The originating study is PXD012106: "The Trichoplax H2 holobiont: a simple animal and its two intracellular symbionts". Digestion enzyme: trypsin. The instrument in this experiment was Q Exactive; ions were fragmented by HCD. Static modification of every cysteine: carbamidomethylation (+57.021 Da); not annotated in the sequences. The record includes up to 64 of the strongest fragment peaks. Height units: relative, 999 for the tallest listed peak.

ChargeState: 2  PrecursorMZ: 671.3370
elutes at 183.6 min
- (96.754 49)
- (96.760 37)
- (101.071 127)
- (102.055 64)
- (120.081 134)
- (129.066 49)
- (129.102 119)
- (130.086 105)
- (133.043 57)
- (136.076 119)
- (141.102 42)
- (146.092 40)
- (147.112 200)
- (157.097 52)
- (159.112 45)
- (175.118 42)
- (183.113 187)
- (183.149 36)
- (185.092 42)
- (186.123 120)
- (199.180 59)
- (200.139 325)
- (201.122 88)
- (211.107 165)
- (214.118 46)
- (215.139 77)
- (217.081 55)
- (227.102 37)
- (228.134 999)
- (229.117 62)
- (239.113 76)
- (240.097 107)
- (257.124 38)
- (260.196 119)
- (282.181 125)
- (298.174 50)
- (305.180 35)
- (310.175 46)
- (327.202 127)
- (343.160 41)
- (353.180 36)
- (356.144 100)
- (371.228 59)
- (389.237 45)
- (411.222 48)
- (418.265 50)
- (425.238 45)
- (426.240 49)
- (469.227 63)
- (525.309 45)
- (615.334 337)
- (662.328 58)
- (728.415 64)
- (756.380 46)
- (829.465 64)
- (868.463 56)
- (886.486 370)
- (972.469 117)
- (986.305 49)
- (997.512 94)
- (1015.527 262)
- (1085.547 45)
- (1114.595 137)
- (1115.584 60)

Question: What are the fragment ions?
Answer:
- y1, 147.112
- imm F, 120.081
- a1, 101.071
- imm Y, 136.076
- y2, 260.196
- y1-H2O, 129.102
- y8, 972.469
- b2-NH3, 240.097
- y1-NH3, 130.086
- b2-H2O, 239.113
- imm E, 102.055
- y3-H2O, 371.228
- p-H2O²⁺, 662.328
- y3, 389.237
- y9, 1085.547
- b2, 257.124
- b3-NH3, 353.180

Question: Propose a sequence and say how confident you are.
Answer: QQITDFGYEIK (99%)

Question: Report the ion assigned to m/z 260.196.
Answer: The peak at m/z 260.196 is y2: the last 2 residues (IK), charge 1+.

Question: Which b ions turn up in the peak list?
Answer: b2.

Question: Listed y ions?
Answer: y1, y2, y3, y8 and y9.